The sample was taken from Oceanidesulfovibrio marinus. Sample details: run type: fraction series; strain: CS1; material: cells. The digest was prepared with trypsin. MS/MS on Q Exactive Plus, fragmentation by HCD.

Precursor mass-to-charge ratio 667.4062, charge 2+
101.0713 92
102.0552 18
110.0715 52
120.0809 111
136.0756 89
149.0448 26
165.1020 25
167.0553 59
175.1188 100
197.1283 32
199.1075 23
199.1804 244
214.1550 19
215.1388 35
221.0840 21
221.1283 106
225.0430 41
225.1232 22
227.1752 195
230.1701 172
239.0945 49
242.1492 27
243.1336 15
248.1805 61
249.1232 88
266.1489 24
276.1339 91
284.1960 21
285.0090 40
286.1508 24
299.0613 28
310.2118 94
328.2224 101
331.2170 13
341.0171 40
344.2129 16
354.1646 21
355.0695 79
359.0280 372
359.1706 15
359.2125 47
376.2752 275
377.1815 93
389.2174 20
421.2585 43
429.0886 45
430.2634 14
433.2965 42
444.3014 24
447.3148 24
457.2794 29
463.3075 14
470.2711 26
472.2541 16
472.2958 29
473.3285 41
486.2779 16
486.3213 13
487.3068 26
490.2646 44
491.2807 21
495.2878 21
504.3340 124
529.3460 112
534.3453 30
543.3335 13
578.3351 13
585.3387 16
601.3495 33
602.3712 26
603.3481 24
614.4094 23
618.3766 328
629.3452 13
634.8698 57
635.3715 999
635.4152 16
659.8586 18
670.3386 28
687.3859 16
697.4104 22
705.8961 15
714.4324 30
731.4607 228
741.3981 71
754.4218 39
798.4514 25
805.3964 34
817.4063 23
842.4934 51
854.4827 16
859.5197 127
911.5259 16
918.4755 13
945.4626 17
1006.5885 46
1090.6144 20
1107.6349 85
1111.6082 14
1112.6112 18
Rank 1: IITFQLNQK(+229.16)
Match confidence: 0.99
Mods: a TMT 6/10/11-plex tag on K9
Theoretical neutral mass: 1332.7968 Da
Precursor error: +0.8 ppm
Matched intensity: 42%
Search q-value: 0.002
Protein match: ABC transporter substrate-binding protein (DQK91_19555, A0A6P1ZEQ2)
Protein positions: 272-280
Taxon: Oceanidesulfovibrio marinus
Observed mass: 1332.798 Da
Fragment assignments: 101.0713 [Q immonium]; 120.0809 [F immonium]; 199.1804 [a(2)]; 227.1752 [b(2)]; 230.1701 [tag ion]; 310.2118 [b(3)-H2O]; 328.2224 [b(3)]; 359.1706 [internal TFQ-H2O]; 376.2752 [y(1)]; 377.1815 [internal TFQ]; 389.2174 [internal FQL]; 430.2634 [y(5)^2]; 457.2794 [b(4)-H2O]; 486.3213 [y(2)-H2O]; 487.3068 [y(2)-NH3]; 490.2646 [internal ITFQ]; 495.2878 [y(6)-NH3^2]; 504.3340 [y(2)]; 585.3387 [b(5)-H2O]; 601.3495 [y(3)-NH3]; 603.3481 [b(5)]; 618.3766 [y(3)]; 714.4324 [y(4)-NH3]; 731.4607 [y(4)]; 842.4934 [y(5)-NH3]; 859.5197 [y(5)]; 1006.5885 [y(6)]; 1090.6144 [y(7)-NH3]; 1107.6349 [y(7)]